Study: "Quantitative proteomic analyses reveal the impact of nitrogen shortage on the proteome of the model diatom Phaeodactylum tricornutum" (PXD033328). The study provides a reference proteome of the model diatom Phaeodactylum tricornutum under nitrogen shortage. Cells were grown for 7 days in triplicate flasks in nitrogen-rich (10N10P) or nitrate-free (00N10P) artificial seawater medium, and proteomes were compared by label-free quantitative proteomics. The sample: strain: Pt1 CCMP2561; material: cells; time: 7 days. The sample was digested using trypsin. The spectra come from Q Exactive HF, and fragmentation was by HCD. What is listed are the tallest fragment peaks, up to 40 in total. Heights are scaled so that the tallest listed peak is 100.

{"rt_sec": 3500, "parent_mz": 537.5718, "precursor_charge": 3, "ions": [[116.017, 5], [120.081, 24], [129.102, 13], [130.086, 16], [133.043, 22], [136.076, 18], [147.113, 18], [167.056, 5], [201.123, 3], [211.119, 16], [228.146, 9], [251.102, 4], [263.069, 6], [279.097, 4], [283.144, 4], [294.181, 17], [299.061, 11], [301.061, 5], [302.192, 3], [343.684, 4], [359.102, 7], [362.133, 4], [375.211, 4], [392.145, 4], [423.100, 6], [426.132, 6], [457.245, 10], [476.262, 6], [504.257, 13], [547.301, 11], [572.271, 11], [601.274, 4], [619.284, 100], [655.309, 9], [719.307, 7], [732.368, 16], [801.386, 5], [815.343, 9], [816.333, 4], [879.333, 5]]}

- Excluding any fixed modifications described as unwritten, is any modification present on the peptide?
  Yes, it bears carbamidomethylation on C7 and oxidation on M8.

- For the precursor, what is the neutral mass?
  1609.694 Da. Working: subtract the proton mass 1.00728 from the m/z, then multiply by 3.

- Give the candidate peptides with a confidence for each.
  ARFEDLC(cam)M(ox)DYFK (99%)

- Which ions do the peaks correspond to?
  147.113 = y1, 294.181 = y2, 457.245 = y3, 572.271 = y4, 719.307 = y5, 879.333 = y6, 228.146 = b2, 375.211 = b3, 504.257 = b4, 619.284 = b5, 732.368 = b6, 129.102 = y1-H2O, 130.086 = y1-NH3, 655.309 = y5-CH4SO, 815.343 = y6-CH4SO, 211.119 = b2-NH3, 601.274 = b5-H2O, 476.262 = a4, 251.102 = int DY-CO, 263.069 = int M(ox)D, 279.097 = int DY, 392.145 = int FED, 423.100 = int C(cam)M(ox)D, 426.132 = int M(ox)DY, 120.081 = imm(F), 133.043 = imm(C(cam)), 136.076 = imm(Y)

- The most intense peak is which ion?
  The ion at m/z 619.284 is b5, corresponding to the first 5 residues (ARFED), charge 1+.

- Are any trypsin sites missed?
  The number of missed sites is 1: after R2.